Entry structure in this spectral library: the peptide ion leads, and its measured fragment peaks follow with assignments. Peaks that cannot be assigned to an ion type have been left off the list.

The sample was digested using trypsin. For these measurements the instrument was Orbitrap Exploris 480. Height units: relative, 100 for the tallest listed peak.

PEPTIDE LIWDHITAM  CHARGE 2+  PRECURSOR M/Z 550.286
```
110.071 -- 15 (immonium H)
150.058 -- 37 (y1)
159.092 -- 12 (immonium W)
199.180 -- 100 (a2)
221.095 -- 9 (y2)
227.176 -- 15 (b2)
334.187 -- 2 (internal HIT-H2O)
352.198 -- 4 (internal HIT)
366.177 -- 8 (internal DHI)
423.235 -- 3 (internal HITA)
439.172 -- 69 (internal WDH)
467.224 -- 3 (internal DHIT)
552.256 -- 42 (internal IWDH)
572.285 -- 12 (y5)
637.345 -- 12 (a5)
665.340 -- 25 (b5)
687.316 -- 6 (y6)
750.433 -- 6 (a6)
778.422 -- 10 (b6)
855.383 -- 8 (y7-H2O)
861.462 -- 9 (b7-H2O)
873.394 -- 28 (y7)
879.469 -- 10 (b7)
950.512 -- 2 (b8)
986.483 -- 6 (y8)
```
ID confidence: 0.99

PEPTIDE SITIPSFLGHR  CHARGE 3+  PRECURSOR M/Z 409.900
```
120.081 -- 9 (immonium F)
157.097 -- 4 (internal PS-CO)
173.128 -- 50 (a2)
175.119 -- 5 (y1)
185.092 -- 5 (internal PS)
187.144 -- 30 (internal IT-CO)
195.088 -- 1 (internal GH)
201.123 -- 7 (b2)
215.139 -- 4 (internal IT)
284.161 -- 4 (b3-H2O)
302.172 -- 2 (b3)
312.177 -- 1 (y2)
314.150 -- 3 (internal PSF-H2O)
332.161 -- 3 (internal PSF)
352.172 -- 1 (y3-NH3)
369.199 -- 14 (y3)
397.244 -- 1 (b4-H2O)
445.245 -- 1 (internal IPSF)
482.283 -- 13 (y4)
629.352 -- 18 (y5)
639.324 -- 2 (internal PSFLGH)
698.373 -- 1 (y6-H2O)
699.364 -- 1 (y6-NH3)
716.383 -- 33 (y6)
795.425 -- 4 (y7-H2O)
796.413 -- 3 (y7-NH3)
813.436 -- 100 (y7)
```
ID confidence: 0.99